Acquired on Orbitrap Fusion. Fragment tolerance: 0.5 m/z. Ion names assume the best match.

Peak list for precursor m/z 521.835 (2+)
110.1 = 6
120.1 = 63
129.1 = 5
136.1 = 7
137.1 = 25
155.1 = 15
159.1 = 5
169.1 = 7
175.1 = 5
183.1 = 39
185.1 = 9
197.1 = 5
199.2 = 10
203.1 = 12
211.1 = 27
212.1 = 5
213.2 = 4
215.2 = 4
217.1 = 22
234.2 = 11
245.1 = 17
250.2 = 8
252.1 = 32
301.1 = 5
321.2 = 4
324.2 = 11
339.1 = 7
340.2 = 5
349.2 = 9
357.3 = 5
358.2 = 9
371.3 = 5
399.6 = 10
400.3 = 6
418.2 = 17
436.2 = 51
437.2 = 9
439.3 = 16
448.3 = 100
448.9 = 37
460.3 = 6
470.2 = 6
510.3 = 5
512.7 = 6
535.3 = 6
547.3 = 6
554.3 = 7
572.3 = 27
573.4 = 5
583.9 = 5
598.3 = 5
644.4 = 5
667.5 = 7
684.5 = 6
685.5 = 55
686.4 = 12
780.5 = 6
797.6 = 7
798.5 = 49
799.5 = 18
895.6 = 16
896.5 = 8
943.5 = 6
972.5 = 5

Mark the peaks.
  155.1 y1
  252.1 y2
  339.1 y3
  436.2 y4
  572.3 y5
  685.5 y6
  798.5 y7
  895.6 y8
  448.3 y8^2+
  245.1 b2
  358.2 b3
  137.1 y1-H2O
  234.2 y2-H2O
  321.2 y3-H2O
  418.2 y4-H2O
  554.3 y5-H2O
  667.5 y6-H2O
  780.5 y7-H2O
  439.3 y8-H2O^2+
  217.1 a2
  437.2 y4 isotope
  573.4 y5 isotope
  799.5 y7 isotope
  896.5 y8 isotope

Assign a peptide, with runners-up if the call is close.
FPLLK[Label:13C(6)15N(2)]PSPK[Label:13C(6)15N(2)] [99%]

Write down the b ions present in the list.
b2 and b3.

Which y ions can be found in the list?
y1, y2, y3, y4, y5, y6, y7 and y8.

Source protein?
Isoleucine--tRNA ligase, mitochondrial (IARS2, Q9NSE4), residues 273 to 281.

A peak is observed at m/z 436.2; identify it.
The ion at m/z 436.2 is y4, corresponding to the last 4 residues (PSPK), charge 1+.